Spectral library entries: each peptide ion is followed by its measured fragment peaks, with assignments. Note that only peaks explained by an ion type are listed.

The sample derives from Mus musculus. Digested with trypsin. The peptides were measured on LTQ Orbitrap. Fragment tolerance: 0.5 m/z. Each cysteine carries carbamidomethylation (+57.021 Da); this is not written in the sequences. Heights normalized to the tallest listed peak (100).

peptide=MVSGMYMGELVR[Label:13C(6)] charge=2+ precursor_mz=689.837
231.0: I = 7 = b2,
393.3: I = 12 = y3,
506.1: I = 21 = b5,
522.4: I = 11 = y4,
565.8: I = 14 = y10-H2O^2,
574.9: I = 22 = y10^2,
579.3: I = 55 = y5,
580.5: I = 5 = y5 13C,
651.1: I = 12 = b6-H2O,
669.3: I = 14 = b6,
710.3: I = 54 = y6,
782.3: I = 7 = b7-H2O,
800.1: I = 22 = b7,
857.1: I = 5 = b8,
873.4: I = 88 = y7,
968.3: I = 5 = b9-H2O,
1004.4: I = 11 = y8,
1061.2: I = 27 = y9,
1130.5: I = 6 = y10-H2O,
1148.3: I = 100 = y10,
1198.3: I = 12 = b11
Confidence in the match: almost certain

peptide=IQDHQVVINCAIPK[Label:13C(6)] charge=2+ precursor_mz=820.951
250.3: I = 13 = y2,
363.2: I = 5 = y3,
494.2: I = 4 = b4,
622.2: I = 15 = b5,
642.9: I = 10 = y11^2,
708.3: I = 14 = y6,
721.2: I = 20 = b6,
802.4: I = 24 = b7-H2O,
811.9: I = 11 = precursor-H2O^2,
920.3: I = 18 = y8,
933.3: I = 14 = b8,
1019.3: I = 25 = y9,
1147.5: I = 6 = y10,
1207.3: I = 5 = b10,
1278.4: I = 14 = b11,
1373.5: I = 5 = b12-H2O,
1374.4: I = 9 = b12-NH3,
1391.5: I = 100 = b12,
1392.6: I = 19 = b12 13C
Confidence in the match: almost certain

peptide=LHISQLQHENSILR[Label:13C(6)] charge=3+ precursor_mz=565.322
251.1: I = 25 = b2,
364.2: I = 14 = b3,
365.3: I = 4 = b3 13C,
437.8: I = 6 = y7^2,
479.4: I = 3 = b8^2,
527.9: I = 65 = y13^3,
608.3: I = 5 = y5,
622.2: I = 4 = y10^2,
666.0: I = 63 = y11^2,
713.6: I = 10 = y12-H2O^2 or y12-NH3^2,
722.3: I = 100 = y12^2,
737.3: I = 6 = y6,
738.4: I = 3 = y6 13C,
874.4: I = 7 = y7,
1002.4: I = 4 = y8,
1003.5: I = 3 = y8 13C
Confidence in the match: almost certain

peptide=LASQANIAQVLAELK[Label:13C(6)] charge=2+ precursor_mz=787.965
395.2: I = 10 = y3,
466.4: I = 31 = y4,
471.3: I = 11 = b5,
567.4: I = 6 = b6-H2O,
568.3: I = 9 = b6-NH3,
579.4: I = 22 = y5,
643.6: I = 12 = y12-H2O^2,
652.3: I = 9 = y12^2,
678.3: I = 15 = y6,
681.5: I = 21 = b7-NH3,
695.8: I = 25 = y13^2,
698.4: I = 14 = b7,
751.5: I = 11 = b8-H2O,
752.4: I = 15 = b8-NH3,
769.2: I = 25 = b8,
778.8: I = 44 = precursor-H2O^2,
806.4: I = 18 = y7,
877.5: I = 100 = y8,
878.6: I = 8 = y8 13C,
897.4: I = 6 = b9,
990.6: I = 19 = y9,
996.7: I = 11 = b10,
1091.5: I = 6 = b11-H2O,
1092.3: I = 5 = b11-H2O 13C,
1104.8: I = 39 = y10,
1109.6: I = 35 = b11,
1162.8: I = 7 = b12-H2O,
1175.7: I = 32 = y11,
1180.7: I = 13 = b12,
1309.5: I = 11 = b13,
1390.7: I = 6 = y13,
1422.7: I = 13 = b14
Confidence in the match: almost certain

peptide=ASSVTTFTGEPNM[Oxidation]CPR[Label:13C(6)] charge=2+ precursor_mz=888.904
278.4: I = 6 = y2,
676.5: I = 6 = b7-H2O,
694.3: I = 6 = b7,
795.3: I = 14 = b8,
796.5: I = 100 = y6,
797.6: I = 12 = y6 13C,
810.0: I = 10 = y14^2,
834.4: I = 6 = b9-H2O,
844.5: I = 11 = y15-H2O^2,
852.5: I = 7 = b9,
925.5: I = 11 = y7,
953.6: I = 6 = a10,
963.3: I = 24 = b10-H2O,
981.6: I = 23 = b10,
982.5: I = 30 = y8,
1083.6: I = 41 = y9,
1230.5: I = 12 = y10,
1331.6: I = 14 = y11,
1339.8: I = 5 = b13,
1432.7: I = 7 = y12,
1499.8: I = 7 = b14
Confidence in the match: highly likely